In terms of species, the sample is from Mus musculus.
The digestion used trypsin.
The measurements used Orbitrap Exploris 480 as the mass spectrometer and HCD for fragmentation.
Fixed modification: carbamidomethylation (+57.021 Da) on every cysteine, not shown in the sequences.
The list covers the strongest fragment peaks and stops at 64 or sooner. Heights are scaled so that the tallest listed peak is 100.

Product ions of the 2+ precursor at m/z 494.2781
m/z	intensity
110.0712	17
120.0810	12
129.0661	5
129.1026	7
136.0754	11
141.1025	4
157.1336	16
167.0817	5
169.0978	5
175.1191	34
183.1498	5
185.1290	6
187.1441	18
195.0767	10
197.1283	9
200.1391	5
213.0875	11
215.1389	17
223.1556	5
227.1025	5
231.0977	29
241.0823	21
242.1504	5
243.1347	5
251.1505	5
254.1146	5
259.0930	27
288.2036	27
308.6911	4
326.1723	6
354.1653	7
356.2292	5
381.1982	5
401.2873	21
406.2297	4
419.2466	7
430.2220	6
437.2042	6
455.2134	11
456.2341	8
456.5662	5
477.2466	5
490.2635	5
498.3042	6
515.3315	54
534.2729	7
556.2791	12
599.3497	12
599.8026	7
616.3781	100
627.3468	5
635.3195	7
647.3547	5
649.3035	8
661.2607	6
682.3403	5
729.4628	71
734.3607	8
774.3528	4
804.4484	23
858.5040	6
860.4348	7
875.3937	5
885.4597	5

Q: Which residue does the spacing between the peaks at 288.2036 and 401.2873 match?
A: With a residue mass of 113.0841, leucine or isoleucine (L/I) matches the gap of 113.0837.

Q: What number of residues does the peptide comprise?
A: A total of 8 residues.

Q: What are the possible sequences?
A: EELTNLIR
ID confidence: 99%

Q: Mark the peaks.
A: y1 (175.1191); int. LT-CO (187.1441); int. LT-H2O (197.1283); int. LT (215.1389); a2 (231.0977); b2-H2O (241.0823); int. EL (243.1347); b2 (259.0930); y2 (288.2036); y5^2 (308.6911); b3-H2O (354.1653); y6-H2O^2 (356.2292); y3 (401.2873); b4-H2O (455.2134); y4-NH3 (498.3042); y4 (515.3315); y5-NH3 (599.3497); y5 (616.3781); b6-H2O (682.3403); y6 (729.4628); y7 (858.5040)

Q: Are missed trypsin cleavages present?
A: No missed sites.

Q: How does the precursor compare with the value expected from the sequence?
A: From the calculated m/z, 494.2771, an error of +2.0 ppm follows.